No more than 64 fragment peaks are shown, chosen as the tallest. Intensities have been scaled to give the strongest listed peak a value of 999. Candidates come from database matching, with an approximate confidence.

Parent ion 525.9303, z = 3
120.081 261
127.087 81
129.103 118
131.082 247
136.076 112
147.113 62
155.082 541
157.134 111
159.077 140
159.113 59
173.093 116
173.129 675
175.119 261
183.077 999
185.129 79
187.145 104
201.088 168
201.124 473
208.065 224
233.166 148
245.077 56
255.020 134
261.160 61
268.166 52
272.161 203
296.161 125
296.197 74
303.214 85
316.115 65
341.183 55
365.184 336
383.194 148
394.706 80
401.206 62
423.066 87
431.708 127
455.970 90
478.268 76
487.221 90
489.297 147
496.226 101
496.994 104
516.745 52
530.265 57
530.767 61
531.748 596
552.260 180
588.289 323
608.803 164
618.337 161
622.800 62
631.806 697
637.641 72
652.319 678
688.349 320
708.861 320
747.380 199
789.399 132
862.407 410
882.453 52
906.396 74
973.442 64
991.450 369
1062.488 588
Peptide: [+42.0106]-SAISIAEDEEWKR (0.50); [+42.0106]-SAISLAEDEEWKR (0.50)
Leucine and isoleucine cannot be told apart here.
Measured neutral mass: 1574.769 Da
Explained peaks, assuming the first:
157.13  internal-AI-CO
173.09  a2
173.13  internal-IS-CO
175.12  y1
183.08  b2-H2O
185.13  internal-AI
201.09  b2
201.12  internal-IS
245.08  internal-ED
272.16  internal-AIS
296.16  b3-H2O
303.21  y2
316.12  internal-AED
365.18  y5-H2O(2+)
383.19  b4-H2O
401.21  b4
431.71  y6(2+)
487.22  y7-H2O(2+)
489.30  y3
496.23  y7(2+)
531.75  y8(2+)
588.29  y9(2+)
618.34  y4
622.80  y10-H2O(2+)
631.81  y10(2+)
688.35  y11(2+)
747.38  y5
862.41  y6
973.44  y7-H2O
991.45  y7
1062.49  y8

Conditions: The material is from Homo sapiens. Proteolysis: trypsin. MS2 fragmentation method: HCD.